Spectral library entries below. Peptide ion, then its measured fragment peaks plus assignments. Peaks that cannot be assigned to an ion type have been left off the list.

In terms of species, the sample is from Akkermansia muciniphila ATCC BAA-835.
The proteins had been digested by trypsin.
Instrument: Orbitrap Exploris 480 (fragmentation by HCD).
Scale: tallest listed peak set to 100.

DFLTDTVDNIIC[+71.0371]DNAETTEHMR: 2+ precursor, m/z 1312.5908
120.081: 8 [immonium F]
175.119: 24 [y1]
235.108: 20 [a2]
263.103: 41 [b2]
306.160: 15 [y2]
318.132: 9 [int TDT]
376.187: 27 [b3]
443.218: 37 [y3]
459.226: 14 [b4-H2O]
477.233: 23 [b4]
572.262: 19 [y4]
574.249: 14 [b5-H2O]
592.263: 11 [b5]
673.308: 25 [y5]
675.300: 37 [b6-H2O]
693.308: 29 [b6]
756.357: 10 [y6-H2O]
774.362: 67 [y6]
792.381: 13 [b7]
859.395: 8 [y14(2+)]
889.400: 10 [b8-H2O]
903.396: 25 [y7]
907.418: 12 [b8]
974.437: 20 [y8]
1016.969: 8 [y17(2+)]
1021.450: 20 [b9]
1088.480: 56 [y9]
1116.509: 17 [b10-H2O]
1125.004: 9 [y19(2+)]
1134.536: 43 [b10]
1203.504: 41 [y10]
1377.550: 100 [y11]
1490.636: 91 [y12]
1603.740: 12 [y13]
1717.792: 17 [y14]
1832.792: 19 [y15]
1833.782: 27 [b16-NH3]
Est. probability: 0.90

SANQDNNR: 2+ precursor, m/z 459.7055
112.087: 13 [immonium R-NH3]
129.114: 6 [immonium R]
131.081: 97 [a2]
158.092: 8 [y1-NH3]
159.076: 39 [b2]
175.118: 35 [y1]
243.110: 8 [int NQ]
289.161: 10 [y2]
314.642: 6 [y5-H2O(2+)]
372.157: 7 [y6-NH3(2+)]
380.671: 8 [y6(2+)]
386.179: 7 [y3-NH3]
403.204: 45 [y3]
518.231: 74 [y4]
629.266: 25 [y5-NH3]
646.291: 59 [y5]
726.278: 9 [b7-H2O]
743.298: 38 [y6-NH3]
760.332: 100 [y6]
814.341: 7 [y7-NH3]
Est. probability: 0.99